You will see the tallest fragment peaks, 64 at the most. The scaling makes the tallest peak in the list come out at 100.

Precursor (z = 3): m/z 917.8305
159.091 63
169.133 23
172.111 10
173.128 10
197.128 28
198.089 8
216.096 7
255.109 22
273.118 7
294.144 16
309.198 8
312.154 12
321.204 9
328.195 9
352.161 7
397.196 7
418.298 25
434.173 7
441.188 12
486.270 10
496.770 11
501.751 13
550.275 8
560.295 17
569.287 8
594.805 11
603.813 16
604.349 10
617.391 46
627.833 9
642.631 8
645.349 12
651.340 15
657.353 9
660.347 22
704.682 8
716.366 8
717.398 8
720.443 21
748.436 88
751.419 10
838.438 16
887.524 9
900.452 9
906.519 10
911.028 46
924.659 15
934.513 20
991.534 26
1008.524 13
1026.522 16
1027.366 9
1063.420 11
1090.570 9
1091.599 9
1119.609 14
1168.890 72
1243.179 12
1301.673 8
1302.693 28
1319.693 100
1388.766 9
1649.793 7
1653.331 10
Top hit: [TMTpro]-LQAMWGQSLLPPVSTSFTTGGLR
How sure: 0.99
Modifications: a TMTpro tag on the N-terminus
Calculated monoisotopic mass: 2750.4750 Da
Bond coverage: 12 of 22
Protein: Tenascin-X (TNXB, P22105)
Organism: Homo sapiens
Neutral mass: 2750.470 Da
Identified fragments: 604.349 y6, 751.419 y7, 838.438 y8, 1026.522 y10, 660.347 y13^2, 418.298 b1, 617.391 b3, 748.436 b4, 934.513 b5, 991.534 b6, 1119.609 b7, 1319.693 b9, 328.195 y3-NH3, 486.270 y5-NH3, 1008.524 y10-H2O, 1301.673 y13-H2O, 651.340 y13-H2O^2, 1302.693 b9-NH3, 720.443 a4, 906.519 a5, 1091.599 a7, 169.133 internal PV-CO, 197.128 internal PV, 198.089 internal QS-H2O, 216.096 internal QS, 255.109 internal GQS-H2O, 273.118 internal GQS, 159.091 imm W

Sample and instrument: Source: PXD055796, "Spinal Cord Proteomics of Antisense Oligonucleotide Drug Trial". Sampled organism(s): Homo sapiens. Sample details: run type: fraction series; material: spinal cord tissue; extract: high-pH reversed-phase peptide fraction; fraction: 49. Proteins were proteolysed with trypsin. How were the spectra acquired? On Orbitrap Astral, using HCD.